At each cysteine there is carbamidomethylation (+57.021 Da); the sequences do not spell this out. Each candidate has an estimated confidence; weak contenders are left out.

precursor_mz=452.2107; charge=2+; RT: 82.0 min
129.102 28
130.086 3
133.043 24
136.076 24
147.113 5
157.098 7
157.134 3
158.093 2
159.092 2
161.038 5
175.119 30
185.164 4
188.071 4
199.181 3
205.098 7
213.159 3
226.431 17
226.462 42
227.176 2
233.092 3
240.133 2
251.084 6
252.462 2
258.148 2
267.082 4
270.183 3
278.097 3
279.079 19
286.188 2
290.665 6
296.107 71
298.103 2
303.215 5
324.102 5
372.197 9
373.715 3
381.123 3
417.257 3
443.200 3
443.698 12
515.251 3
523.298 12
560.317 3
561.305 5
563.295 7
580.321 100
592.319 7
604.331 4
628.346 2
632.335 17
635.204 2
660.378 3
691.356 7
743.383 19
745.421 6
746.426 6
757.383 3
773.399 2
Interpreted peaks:
a1: 133.043
immonium Y: 136.076
y1-NH3: 158.093
y1: 175.119
y2-NH3: 286.188
y5^2: 290.665
a2: 296.107
y2: 303.215
b2: 324.102
y6^2: 372.197
b3: 381.123
prec-NH3^2: 443.698
y4: 523.298
y5-NH3: 563.295
y5: 580.321
y6: 743.383
Peptide call: CYGGYKR
Probability correct: 95%
Modified residues: only the fixed ones
Error: -0.0 ppm
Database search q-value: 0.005
Neutral mass: 902.407 Da
Specificity: one end was not made by the enzyme

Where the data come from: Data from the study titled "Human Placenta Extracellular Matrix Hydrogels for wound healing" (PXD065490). Species sampled: Homo sapiens. Sample conditions: material: decellularized placental extracellular matrix. Digestion of the proteins employed trypsin. Spectrometer: Orbitrap Exploris 480.